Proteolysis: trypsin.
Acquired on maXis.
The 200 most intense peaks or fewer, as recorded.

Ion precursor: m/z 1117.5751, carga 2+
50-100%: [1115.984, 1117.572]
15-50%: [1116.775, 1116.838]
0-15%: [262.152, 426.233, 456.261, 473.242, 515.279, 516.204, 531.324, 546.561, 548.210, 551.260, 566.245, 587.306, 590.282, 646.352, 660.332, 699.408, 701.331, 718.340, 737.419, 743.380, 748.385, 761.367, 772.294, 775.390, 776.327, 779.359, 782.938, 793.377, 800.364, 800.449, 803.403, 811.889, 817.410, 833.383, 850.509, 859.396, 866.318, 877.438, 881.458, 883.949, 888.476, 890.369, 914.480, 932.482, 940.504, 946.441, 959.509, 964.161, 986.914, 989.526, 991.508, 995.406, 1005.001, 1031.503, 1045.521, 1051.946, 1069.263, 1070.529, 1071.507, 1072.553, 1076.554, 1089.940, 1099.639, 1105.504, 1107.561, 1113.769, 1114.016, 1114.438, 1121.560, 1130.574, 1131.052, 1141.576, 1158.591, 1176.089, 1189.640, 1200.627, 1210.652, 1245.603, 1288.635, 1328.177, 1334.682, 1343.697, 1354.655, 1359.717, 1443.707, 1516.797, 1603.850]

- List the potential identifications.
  {"LLMDGTSPVMLSTLEDGTVVR": "99%"}

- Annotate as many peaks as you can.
  531.324 y5, 646.352 y6, 775.390 y7, 888.476 y8, 989.526 y9, 1076.554 y10, 1189.640 y11, 1516.797 y14, 1603.850 y15, 881.458 y17 2+, 473.242 b4, 718.340 b7, 914.480 b9, 1045.521 b10, 1158.591 b11, 1245.603 b12, 1117.572 parent 2+

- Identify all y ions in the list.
  y5, y6, y7, y8, y9, y10, y11, y14, y15 and y17.

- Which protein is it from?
  Phytyl ester synthase 2, chloroplastic (PES2, Q9LW26), residues 414 to 434 (other genes whose proteins hold it: 3).

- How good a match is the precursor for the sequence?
  Using the theoretical m/z of 1117.5740, one obtains an error of +1.0 ppm.